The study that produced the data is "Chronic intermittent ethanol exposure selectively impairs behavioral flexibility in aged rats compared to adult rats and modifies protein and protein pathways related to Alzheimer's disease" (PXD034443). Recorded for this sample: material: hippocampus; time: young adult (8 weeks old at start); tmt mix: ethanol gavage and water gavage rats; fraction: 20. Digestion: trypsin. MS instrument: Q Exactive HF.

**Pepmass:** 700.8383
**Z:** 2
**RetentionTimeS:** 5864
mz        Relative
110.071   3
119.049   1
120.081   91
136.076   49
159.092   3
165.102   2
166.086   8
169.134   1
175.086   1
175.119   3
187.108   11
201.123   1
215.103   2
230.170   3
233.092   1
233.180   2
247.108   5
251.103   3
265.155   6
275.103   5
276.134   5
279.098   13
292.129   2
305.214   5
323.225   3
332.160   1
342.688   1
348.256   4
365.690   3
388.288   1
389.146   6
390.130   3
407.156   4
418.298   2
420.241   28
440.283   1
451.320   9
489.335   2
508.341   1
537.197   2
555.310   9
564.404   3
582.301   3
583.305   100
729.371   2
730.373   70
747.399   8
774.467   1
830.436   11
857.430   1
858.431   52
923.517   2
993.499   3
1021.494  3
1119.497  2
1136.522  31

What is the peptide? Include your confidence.
  (tmtpro)-DYFQYDVF, high

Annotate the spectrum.
b2+ = 583.305, immonium F = 120.081, b3+ = 730.373, b4+ = 858.431, immonium Y = 136.076, b6+ = 1136.522, b1+ = 420.241, YD internal = 279.098, a4+ = 830.436, DV-CO internal = 187.108, a2+ = 555.310, y1+ = 166.086, y2+ = 265.155, FQ internal = 276.134, cleaved tag = 305.214, QYD internal = 407.156, b5+ = 1021.494, YD-CO internal = 251.103, a5+ = 993.499, DV internal = 215.103, b6-NH3+ = 1119.497, QY internal = 292.129

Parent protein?
Cysteine--tRNA ligase, cytoplasmic (Cars1, A6HYC6), residues 166 to 173 (other genes whose proteins hold it: 2).

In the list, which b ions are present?
b1, b2, b3, b4, b5 and b6.

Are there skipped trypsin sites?
Zero missed sites.

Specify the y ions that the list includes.
y1 and y2.